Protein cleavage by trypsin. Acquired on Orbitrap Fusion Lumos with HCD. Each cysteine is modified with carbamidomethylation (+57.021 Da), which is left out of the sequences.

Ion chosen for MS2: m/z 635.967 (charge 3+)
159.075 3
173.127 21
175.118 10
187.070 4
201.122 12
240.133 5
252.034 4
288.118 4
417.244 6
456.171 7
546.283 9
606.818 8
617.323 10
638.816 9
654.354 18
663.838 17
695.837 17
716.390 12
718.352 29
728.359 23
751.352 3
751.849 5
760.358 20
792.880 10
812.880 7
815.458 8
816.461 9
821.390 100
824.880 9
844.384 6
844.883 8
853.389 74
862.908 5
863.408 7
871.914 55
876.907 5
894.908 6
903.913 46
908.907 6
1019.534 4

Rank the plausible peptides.
VTGEENGQM(+15.99)RLEEIER
Estimated confidence: very high, 99%

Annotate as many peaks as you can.
821.390 [y14-CH4SO^2]; 853.389 [y14^2]; 871.914 [y15-CH4SO^2]; 903.913 [y15^2]; 728.359 [y12-CH4SO^2]; 173.127 [a2]; 760.358 [y12^2]; 663.838 [y11-CH4SO^2]; 695.837 [y11^2]; 201.122 [b2]; 175.118 [y1]; 792.880 [y13-CH4SO^2]; 638.816 [y10^2]; 824.880 [y13^2]; 546.283 [y4]; 844.883 [y14-NH3^2]; 606.818 [y10-CH4SO^2]; 417.244 [y3]; 844.384 [y14-H2O^2]; 894.908 [y15-H2O^2]; 751.849 [y12-NH3^2]; 240.133 [b3-H2O]; 288.118 [int. TGE]; 187.070 [int. GE]; 159.075 [int. TG]; 751.352 [y12-H2O^2]

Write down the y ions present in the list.
y1, y3, y4, y10, y11, y12, y13, y14 and y15.